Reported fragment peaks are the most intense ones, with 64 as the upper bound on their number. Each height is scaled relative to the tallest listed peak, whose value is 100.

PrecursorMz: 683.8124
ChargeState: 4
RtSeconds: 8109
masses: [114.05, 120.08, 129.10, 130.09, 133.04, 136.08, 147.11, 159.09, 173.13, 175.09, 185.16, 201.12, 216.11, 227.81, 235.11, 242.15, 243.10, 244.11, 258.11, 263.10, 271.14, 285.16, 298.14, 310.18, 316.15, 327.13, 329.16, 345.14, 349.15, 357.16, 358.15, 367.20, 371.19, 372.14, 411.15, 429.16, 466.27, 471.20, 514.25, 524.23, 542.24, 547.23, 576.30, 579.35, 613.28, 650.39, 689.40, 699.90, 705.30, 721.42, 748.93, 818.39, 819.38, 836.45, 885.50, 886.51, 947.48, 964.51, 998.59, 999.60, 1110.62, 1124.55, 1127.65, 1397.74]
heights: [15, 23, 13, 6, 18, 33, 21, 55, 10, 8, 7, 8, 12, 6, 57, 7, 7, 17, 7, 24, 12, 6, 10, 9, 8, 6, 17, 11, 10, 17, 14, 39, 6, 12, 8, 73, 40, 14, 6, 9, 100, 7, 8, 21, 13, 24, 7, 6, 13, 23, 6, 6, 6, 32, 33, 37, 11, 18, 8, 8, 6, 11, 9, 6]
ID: [Acetyl]-AGWNAYIDSLMADGTC[Carbamidomethyl]QDAAIVGYK
Confidence: 99%
Calculated mass: 2731.2258 Da | Precursor error: -1.9 ppm | Matched intensity: 67% | Cleavages seen: 16 of 24 | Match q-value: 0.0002 | Protein match: Profilin-1 (Pfn1, P62962) | Position in protein: 2-26 | Residues whose order the peaks leave open: G2-W3, D8-T15
Matched peaks: 114.05 = b1 | 129.10 = y1-H2O | 130.09 = y1-NH3 | 133.04 = C(cam) immonium | 136.08 = Y immonium | 147.11 = y1 | 159.09 = W immonium | 173.13 = int SL-CO | 201.12 = int SL | 216.11 = int GW-CO | 235.11 = int AY | 244.11 = int GW | 258.11 = int DAA | 298.14 = int IDS-H2O | 310.18 = y2 | 316.15 = int IDS | 329.16 = a3 | 345.14 = int ADGT | 349.15 = int NAY | 357.16 = b3 | 358.15 = int GWN | 367.20 = y3 | 371.19 = int DAAI | 466.27 = y4 | 471.20 = b4 | 524.23 = b5-H2O | 542.24 = b5 | 579.35 = y5 | 650.39 = y6 | 705.30 = b6 | 721.42 = y7 | 818.39 = b7 | 836.45 = y8 | 947.48 = y9-NH3 | 964.51 = y9 | 1124.55 = y10

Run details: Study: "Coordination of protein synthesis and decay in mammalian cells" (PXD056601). Species of origin: Mus musculus. Proteins were cut into peptides with trypsin. The spectra come from Orbitrap Exploris 480, and fragmentation was by HCD.